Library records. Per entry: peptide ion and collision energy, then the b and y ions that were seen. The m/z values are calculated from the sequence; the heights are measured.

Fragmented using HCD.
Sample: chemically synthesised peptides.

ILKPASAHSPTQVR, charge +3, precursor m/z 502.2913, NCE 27
175.119 = 4 y1
227.175 = 9 b2
300.677 = 4 y5(2+)
344.193 = 3 y6(2+)
409.748 = 8 b8(2+)
412.722 = 4 y7(2+)
453.264 = 11 b9(2+)
491.757 = 4 y9(2+)
503.294 = 1 y4
527.275 = 3 y10(2+)
575.802 = 100 y11(2+)
600.346 = 25 y5
639.849 = 56 y12(2+)
681.429 = 3 b7
687.378 = 18 y6
696.391 = 12 y13(2+)
824.437 = 4 y7
982.506 = 1 y9

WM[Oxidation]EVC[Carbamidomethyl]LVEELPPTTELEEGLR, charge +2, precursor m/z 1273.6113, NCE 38
175.119 = 9 y1
334.122 = 20 b2
345.224 = 16 y3
463.165 = 20 b3
474.267 = 8 y4
562.233 = 9 b4
603.310 = 4 y5
716.394 = 12 y6
835.348 = 4 b6
845.436 = 2 y7
946.484 = 3 y8
1144.584 = 7 y10
1241.637 = 100 y11
1354.721 = 15 y12
1483.764 = 6 y13
1711.875 = 5 y15

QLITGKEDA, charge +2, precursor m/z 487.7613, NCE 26
205.082 = 7 y2
242.150 = 22 b2
310.648 = 5 y6(2+)
334.124 = 2 y3
355.234 = 9 b3
367.190 = 12 y7(2+)
443.237 = 8 b8(2+)
462.219 = 7 y4
519.241 = 50 y5
620.289 = 100 y6
733.373 = 64 y7
846.457 = 5 y8

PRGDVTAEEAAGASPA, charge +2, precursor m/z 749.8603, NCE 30
187.108 = 100 y2
274.140 = 26 y3
473.235 = 1 y6
478.228 = 2 b9(2+)
513.746 = 16 b10(2+)
549.265 = 9 b11(2+)
577.775 = 18 b12(2+)
613.294 = 4 b13(2+)
656.810 = 4 b14(2+)
697.363 = 3 b7
1026.485 = 8 b10
1097.522 = 8 b11
1154.544 = 6 b12
1225.581 = 16 b13
1312.613 = 32 b14

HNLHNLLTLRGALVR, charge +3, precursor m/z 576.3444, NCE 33
175.119 = 39 y1
252.109 = 61 b2
308.651 = 11 b5(2+)
365.193 = 26 b3
443.285 = 3 y8(2+)
499.827 = 3 y9(2+)
502.252 = 3 b4
515.330 = 8 y5
556.369 = 11 y10(2+)
613.391 = 37 y11(2+)
670.881 = 3 b12(2+)
681.920 = 79 y12(2+)
727.423 = 8 b13(2+)
738.462 = 97 y13(2+)
776.957 = 5 b14(2+)
795.484 = 100 y14(2+)

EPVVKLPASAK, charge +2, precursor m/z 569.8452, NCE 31
147.113 = 29 y1
218.150 = 16 y2
227.103 = 6 b2
305.182 = 18 y3
326.171 = 6 b3
357.729 = 7 y7(2+)
376.219 = 5 y4
407.263 = 6 y8(2+)
425.239 = 6 b4
456.797 = 13 y9(2+)
473.272 = 100 y5
505.324 = 50 y10(2+)
553.334 = 1 b5
586.356 = 79 y6
666.419 = 4 b6
714.451 = 87 y7
813.519 = 51 y8
912.588 = 21 y9
992.578 = 3 b10

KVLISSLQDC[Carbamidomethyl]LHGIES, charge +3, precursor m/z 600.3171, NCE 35
106.050 = 100 y1
228.171 = 15 b2
235.092 = 10 y2
341.255 = 24 b3
454.339 = 30 b4
541.371 = 12 b5
542.257 = 23 y5
628.403 = 83 b6
655.341 = 15 y6
697.877 = 21 b12(2+)
726.387 = 69 b13(2+)
741.487 = 29 b7
782.929 = 14 b14(2+)
815.372 = 13 y7
847.451 = 15 b15(2+)
869.545 = 5 b8
930.399 = 36 y8
984.572 = 9 b9
1058.457 = 13 y9
1144.603 = 3 b10
1257.687 = 8 b11

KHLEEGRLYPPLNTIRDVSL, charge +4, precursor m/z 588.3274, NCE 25
110.071 = 2 immonium H
132.102 = 55 y1
219.134 = 41 y2
266.161 = 3 b2
376.205 = 18 b9(3+)
379.245 = 1 b3
402.235 = 3 y7(2+)
408.556 = 45 b10(3+)
440.907 = 9 b11(3+)
459.256 = 4 y8(2+)
508.288 = 1 b4
516.616 = 4 b13(3+)
550.298 = 9 b14(3+)
563.804 = 95 b9(2+)
587.993 = 26 b15(3+)
589.330 = 21 y5
612.330 = 43 b10(2+)
637.330 = 2 b5
660.857 = 9 b11(2+)
678.369 = 19 b17(3+)
702.414 = 23 y6
711.392 = 61 b18(3+)
717.399 = 40 b12(2+)
740.403 = 100 b19(3+)
741.402 = 16 y19(3+)
774.420 = 20 b13(2+)
803.462 = 18 y7
824.944 = 10 b14(2+)
917.505 = 26 y8
1126.600 = 3 b9